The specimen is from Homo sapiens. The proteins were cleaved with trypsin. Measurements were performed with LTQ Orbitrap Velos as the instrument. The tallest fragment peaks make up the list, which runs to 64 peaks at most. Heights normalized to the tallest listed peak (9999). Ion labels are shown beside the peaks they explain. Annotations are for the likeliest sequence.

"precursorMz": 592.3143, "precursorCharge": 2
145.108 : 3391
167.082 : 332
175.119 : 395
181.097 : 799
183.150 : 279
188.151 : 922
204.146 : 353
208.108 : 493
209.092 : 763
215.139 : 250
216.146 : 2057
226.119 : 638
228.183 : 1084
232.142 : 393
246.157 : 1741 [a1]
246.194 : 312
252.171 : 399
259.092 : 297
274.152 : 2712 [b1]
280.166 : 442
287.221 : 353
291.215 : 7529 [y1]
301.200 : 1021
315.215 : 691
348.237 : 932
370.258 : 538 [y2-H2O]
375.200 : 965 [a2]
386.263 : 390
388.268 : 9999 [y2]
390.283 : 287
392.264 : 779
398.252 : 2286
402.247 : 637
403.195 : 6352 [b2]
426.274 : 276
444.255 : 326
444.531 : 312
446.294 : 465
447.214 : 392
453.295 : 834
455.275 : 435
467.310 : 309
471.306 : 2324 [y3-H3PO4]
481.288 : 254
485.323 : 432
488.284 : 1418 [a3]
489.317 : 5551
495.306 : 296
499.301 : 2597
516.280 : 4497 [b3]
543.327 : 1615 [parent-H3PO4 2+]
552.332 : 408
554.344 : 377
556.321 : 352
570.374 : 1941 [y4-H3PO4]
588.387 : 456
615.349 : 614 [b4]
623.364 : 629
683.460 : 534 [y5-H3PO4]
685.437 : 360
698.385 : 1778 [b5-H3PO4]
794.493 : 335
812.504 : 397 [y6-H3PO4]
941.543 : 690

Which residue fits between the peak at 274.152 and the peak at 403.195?
They sit 129.043 apart, and that matches glutamate (E) (residue mass 129.043).

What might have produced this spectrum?
(itraq4)-EEIVT(ph)PK(itraq4)
Conf.: 99%

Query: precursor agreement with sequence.
The calculated value is m/z 592.3143, and the resulting error is 0.0 ppm.

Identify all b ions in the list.
b1, b2, b3 and b4.